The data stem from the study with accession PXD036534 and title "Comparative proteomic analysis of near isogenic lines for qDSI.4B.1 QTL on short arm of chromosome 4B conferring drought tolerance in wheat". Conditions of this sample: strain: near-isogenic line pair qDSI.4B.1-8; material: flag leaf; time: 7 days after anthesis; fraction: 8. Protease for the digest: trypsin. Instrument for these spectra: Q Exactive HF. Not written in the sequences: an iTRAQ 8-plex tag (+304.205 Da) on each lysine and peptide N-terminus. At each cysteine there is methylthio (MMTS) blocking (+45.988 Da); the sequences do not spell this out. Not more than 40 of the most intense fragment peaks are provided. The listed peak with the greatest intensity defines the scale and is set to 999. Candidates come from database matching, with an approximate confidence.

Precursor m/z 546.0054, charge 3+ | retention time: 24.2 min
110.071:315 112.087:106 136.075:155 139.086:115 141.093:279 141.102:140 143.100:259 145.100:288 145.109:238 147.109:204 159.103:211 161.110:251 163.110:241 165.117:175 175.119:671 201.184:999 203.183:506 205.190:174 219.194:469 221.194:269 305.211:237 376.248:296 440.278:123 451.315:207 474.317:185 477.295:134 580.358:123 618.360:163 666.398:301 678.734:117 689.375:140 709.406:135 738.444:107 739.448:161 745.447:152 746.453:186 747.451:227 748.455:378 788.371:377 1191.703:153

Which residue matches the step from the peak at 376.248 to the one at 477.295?
The residue matching the gap of 101.047 is threonine (T), residue mass 101.048.

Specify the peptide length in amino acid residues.
Length: 9 residues.

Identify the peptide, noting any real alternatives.
ATPDKNLIR
Confidence in the match: 99%
Alternatives: none

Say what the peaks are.
* 112.087 = immonium R-NH3
* 175.119 = y1
* 305.211 = intact tag
* 376.248 = b1
* 474.317 = y5++
* 477.295 = b2
* 580.358 = y7++
* 618.360 = b6++
* 666.398 = b7-NH3++
* 689.375 = b4

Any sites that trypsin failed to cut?
It contains 1, located after K5.

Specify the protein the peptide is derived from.
Sedoheptulose-1,7-bisphosphatase, chloroplastic (P46285), residues 86 to 94; the same sequence is also encoded elsewhere (other genes: 2).